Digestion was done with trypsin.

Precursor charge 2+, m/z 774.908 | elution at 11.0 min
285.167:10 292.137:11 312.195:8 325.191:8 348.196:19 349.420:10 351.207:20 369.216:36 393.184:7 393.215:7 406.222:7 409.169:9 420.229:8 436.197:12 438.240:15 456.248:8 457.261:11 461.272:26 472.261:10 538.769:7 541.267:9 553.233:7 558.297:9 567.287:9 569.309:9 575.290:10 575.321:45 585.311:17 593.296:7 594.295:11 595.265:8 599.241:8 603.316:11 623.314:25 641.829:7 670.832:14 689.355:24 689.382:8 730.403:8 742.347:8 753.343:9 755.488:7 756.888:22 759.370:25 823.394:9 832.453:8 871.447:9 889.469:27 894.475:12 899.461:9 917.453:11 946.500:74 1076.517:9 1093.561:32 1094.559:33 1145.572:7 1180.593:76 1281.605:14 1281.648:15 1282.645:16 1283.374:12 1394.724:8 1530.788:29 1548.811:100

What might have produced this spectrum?
GPITSFGLSNNINSK
Confidence: confident
Also possible: none

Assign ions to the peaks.
461.27: y4
575.32: y5
689.36: y6
889.47: y8
946.50: y9
1093.56: y10
1180.59: y11
1281.65: y12
1394.72: y13
369.22: b4
456.25: b5
603.32: b6
558.30: y5-NH3
759.37: y7-NH3
871.45: y8-H2O
1076.52: y10-NH3
538.77: y10-NH3^2
351.21: b4-H2O
438.24: b5-H2O
585.31: b6-H2O
1548.81: precursor
1094.56: y10 13C
1282.65: y12 13C

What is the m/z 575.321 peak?
m/z 575.321 is identified as y5, representing the last 5 residues (NINSK), charge 1+.

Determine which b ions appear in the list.
b4, b5 and b6.

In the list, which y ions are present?
y4, y5, y6, y8, y9, y10, y11, y12 and y13.

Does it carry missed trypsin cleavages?
Missed cleavages: none.